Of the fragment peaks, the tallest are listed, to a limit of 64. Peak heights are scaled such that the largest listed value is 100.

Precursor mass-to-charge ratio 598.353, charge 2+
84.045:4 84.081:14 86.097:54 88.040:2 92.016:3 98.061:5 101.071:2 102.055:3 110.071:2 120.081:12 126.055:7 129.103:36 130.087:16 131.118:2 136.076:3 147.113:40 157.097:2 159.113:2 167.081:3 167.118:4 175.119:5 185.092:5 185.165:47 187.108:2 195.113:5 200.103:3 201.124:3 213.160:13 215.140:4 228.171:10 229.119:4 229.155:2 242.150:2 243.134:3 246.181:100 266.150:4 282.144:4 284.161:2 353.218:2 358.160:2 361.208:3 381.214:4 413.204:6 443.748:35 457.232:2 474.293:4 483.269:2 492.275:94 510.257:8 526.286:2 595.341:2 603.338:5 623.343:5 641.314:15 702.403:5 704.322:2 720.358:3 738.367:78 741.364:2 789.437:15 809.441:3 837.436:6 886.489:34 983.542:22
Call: LVPPSVELDVK (0.99)
Modifications: none
Chemical formula: C55H94N12O17
Matched intensity: 82%
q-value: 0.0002
Neutral mass: 1194.691 Da
Order not shown by the fragments: L1-V2
Fragment assignments: 246.181 -> y2; 492.275 -> y9++; 86.097 -> immonium L/I; 185.165 -> a2; 147.113 -> y1; 129.103 -> y1-H2O; 443.748 -> y8++; 886.489 -> y8; 983.542 -> y9; 130.087 -> y1-NH3; 641.314 -> PSVELD internal; 789.437 -> y7; 84.081 -> immonium K-NH3; 213.160 -> b2; 228.171 -> y2-H2O; 510.257 -> PPSVE internal; 413.204 -> PSVE internal; 185.092 -> PS internal; 623.343 -> PPSVEL internal; 702.403 -> y6; 603.338 -> y5; 195.113 -> PP internal; 474.293 -> y4; 381.214 -> VPPS internal; 229.119 -> VE internal; 282.144 -> PPS internal; 167.118 -> PP-CO internal; 84.045 -> immonium E-H2O; 266.150 -> PSV-H2O internal; 215.140 -> EL-CO internal; 243.134 -> EL internal; 201.124 -> VE-CO internal; 167.081 -> PS-H2O internal; 102.055 -> immonium E; 361.208 -> y3; 159.113 -> SV-CO internal; 483.269 -> y9-H2O++; 284.161 -> PSV internal; 358.160 -> ELD internal; 157.097 -> PS-CO internal; 526.286 -> PSVEL internal; 88.040 -> immonium D; 457.232 -> VELD internal; 187.108 -> SV internal; 229.155 -> y2-NH3

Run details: The sample comes from Sus scrofa domesticus. Enzyme: trypsin. Instrument: Q Exactive HF; fragmentation: HCD.